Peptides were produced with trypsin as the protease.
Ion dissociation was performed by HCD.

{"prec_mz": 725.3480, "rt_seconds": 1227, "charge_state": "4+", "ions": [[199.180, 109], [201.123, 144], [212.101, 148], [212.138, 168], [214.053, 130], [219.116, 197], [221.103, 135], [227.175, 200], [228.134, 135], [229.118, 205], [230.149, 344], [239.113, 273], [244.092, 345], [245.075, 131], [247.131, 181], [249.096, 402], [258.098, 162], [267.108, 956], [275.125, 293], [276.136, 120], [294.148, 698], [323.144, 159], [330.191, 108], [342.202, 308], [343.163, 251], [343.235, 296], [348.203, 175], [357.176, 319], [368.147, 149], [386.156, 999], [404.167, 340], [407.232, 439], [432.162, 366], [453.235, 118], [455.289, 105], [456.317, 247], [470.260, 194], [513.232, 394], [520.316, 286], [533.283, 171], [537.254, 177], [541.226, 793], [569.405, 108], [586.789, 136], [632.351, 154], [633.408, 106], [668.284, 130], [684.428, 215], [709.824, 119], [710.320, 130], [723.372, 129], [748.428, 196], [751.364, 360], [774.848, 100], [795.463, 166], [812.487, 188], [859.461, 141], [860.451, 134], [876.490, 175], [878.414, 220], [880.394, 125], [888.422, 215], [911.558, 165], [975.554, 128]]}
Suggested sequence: HEHHPLHGQVMDEQTM(+15.99)VQDILLM(+15.99)K (95%)
Elemental formula: C123H196N36O39S3 | Theoretical neutral mass: 2897.3623 Da | Precursor mass error: +0.2 ppm | Intensity explained: 83% | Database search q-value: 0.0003
Ion assignments: 199.180 IL-28 internal | 201.123 DI-28 internal | 227.175 IL internal | 228.134 QV internal | 229.118 DI internal | 230.149 y_2-64 | 239.113 a_2 | 244.092 QD internal | 245.075 DE internal | 247.131 HH-28 internal | 249.096 b_2-18 | 267.108 b_2 | 275.125 HH internal | 276.136 y_2-18 | 294.148 y_2 | 323.144 HGQ internal | 342.202 DIL internal | 343.163 VQD internal | 343.235 y_3-64 | 348.203 HPL internal | 357.176 QDI internal | 386.156 b_3-18 | 404.167 b_3 | 407.232 y_3 | 455.289 DILL internal | 456.317 y_4-64 | 470.260 QDIL internal | 513.232 a_4 | 520.316 y_4 | 533.283 PLHGQ internal | 537.254 b_9^2 | 541.226 b_4 | 569.405 y_5-64 | 586.789 b_10^2 | 632.351 PLHGQV internal | 684.428 y_6-64 | 709.824 b_12^2 | 710.320 b_12^2 13C | 723.372 a_6 | 748.428 y_6 | 751.364 b_6 | 812.487 y_7-64 | 859.461 y_7-17 | 876.490 y_7 | 888.422 b_7 | 911.558 y_8-64 | 975.554 y_8